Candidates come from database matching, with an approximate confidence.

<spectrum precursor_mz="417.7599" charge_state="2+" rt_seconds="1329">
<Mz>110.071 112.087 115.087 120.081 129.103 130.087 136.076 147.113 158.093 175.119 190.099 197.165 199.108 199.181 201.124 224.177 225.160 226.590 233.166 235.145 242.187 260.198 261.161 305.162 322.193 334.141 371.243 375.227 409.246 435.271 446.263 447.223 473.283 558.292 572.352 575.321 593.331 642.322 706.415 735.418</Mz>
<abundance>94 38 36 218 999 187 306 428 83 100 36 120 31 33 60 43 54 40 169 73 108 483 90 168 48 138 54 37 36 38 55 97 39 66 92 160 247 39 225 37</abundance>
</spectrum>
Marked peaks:
147.113: y1
260.198: y2
375.227: y3
446.263: y4
593.331: y5
706.415: y6
242.187: b2
575.321: b5
129.103: y1-H2O
130.087: y1-NH3
224.177: b2-H2O
225.160: b2-NH3
371.243: b3-H2O
558.292: b5-NH3
409.246: precursor-NH3++
233.166: internal-LF-CO
261.161: internal-LF
334.141: internal-FAD
447.223: internal-LFAD
120.081: F immonium
Rank 1: KLFADIK (99%)
Chemical formula: C40H67N9O10
Explained intensity: 72%
Bond coverage: 6 of 6
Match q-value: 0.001
Measured neutral mass: 833.505 Da

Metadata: The sample derives from Arabidopsis thaliana. Recorded for this sample: strain: Col-0; genotype: wild type; treatment: 15N metabolic labelling. Enzyme: trypsin. Acquisition: HCD on Orbitrap Exploris 240.